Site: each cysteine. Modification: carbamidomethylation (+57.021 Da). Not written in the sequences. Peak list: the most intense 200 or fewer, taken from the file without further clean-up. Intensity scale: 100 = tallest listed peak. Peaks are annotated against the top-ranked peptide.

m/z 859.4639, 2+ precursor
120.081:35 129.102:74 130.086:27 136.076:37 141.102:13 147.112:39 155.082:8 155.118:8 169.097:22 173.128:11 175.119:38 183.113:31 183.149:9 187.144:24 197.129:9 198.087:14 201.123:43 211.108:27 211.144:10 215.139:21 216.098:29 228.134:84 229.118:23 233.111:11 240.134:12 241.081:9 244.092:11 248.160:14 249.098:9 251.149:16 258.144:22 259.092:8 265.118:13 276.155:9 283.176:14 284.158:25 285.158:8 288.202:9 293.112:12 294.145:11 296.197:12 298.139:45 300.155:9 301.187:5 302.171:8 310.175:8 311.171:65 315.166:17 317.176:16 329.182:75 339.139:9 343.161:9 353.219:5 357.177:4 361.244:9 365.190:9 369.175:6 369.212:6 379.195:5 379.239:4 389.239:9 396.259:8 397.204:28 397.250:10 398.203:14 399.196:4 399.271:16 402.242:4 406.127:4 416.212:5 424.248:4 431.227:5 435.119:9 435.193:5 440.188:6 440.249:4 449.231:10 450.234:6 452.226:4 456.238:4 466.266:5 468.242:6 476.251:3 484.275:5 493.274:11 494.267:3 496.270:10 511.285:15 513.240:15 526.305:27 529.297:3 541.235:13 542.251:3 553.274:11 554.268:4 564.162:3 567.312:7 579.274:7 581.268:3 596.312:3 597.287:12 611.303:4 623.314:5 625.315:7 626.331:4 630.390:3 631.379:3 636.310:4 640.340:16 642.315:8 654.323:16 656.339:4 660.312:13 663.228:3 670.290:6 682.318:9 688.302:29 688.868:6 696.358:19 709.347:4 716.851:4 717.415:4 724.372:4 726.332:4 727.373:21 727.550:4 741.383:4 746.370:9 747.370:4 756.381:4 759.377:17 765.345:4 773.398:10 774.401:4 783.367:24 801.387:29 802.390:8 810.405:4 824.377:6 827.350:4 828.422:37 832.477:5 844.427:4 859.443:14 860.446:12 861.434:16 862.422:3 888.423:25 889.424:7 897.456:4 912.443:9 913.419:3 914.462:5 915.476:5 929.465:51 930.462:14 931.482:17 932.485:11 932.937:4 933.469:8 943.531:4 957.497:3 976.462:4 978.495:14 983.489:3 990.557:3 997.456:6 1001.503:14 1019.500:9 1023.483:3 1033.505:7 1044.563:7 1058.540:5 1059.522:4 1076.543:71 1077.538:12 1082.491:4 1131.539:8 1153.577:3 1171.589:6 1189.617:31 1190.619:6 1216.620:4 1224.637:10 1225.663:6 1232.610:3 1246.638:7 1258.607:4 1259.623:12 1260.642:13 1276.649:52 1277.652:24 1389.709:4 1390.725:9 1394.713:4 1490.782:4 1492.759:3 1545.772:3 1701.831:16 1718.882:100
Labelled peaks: y1+ (147.112); y2+ (276.155); y3+ (389.239); y5+ (640.340); y6+ (727.373); y7+ (828.422); y8+ (929.465); y9+ (1076.543); y10+ (1189.617); y11+ (1276.649); y13+ (1490.782); b2+ (228.134); b3+ (329.182); b5+ (529.297); y1-H2O+ (129.102); y1-NH3+ (130.086); y2-H2O+ (258.144); y5-NH3+ (623.314); y7-H2O+ (810.405); y8-NH3+ (912.443); y8-H2O++ (456.238); y9-NH3+ (1059.522); y11-NH3+ (1259.623); b2-NH3+ (211.108); b3-H2O+ (311.171); b5-H2O+ (511.285); b12-H2O++ (656.339); a3+ (301.187); int TLS-H2O (284.158); int TLS (302.171); int SNH (339.139); int NHI (365.190); int NTLS (416.212); int TSNH (440.188); int SNHI (452.226); immonium F (120.081); y8+ isotope (930.462); y9+ isotope (1077.538); y10+ isotope (1190.619); y11+ isotope (1277.652)
Proposed sequence: LNTLSLFTTSNHIEK
Certainty: 0.90
Alternative assignments: none in contention
Modified residues: none; Elemental formula: C76H124N20O25; Theoretical neutral mass: 1716.9046 Da; Intensity explained: 36%; Backbone bonds with an ion: 12 of 14; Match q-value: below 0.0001; Protein: serine--tRNA ligase (G4VIZ9); Position in protein: 547-561; Species: Schistosoma mansoni; Residues whose order the peaks leave open: L1-N2, N11-H12

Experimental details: Taxon: Schistosoma mansoni. Recorded for this sample: material: male posterior third (back end); time: adult, 45 days after mouse infection; sex: male. Protein cleavage by trypsin.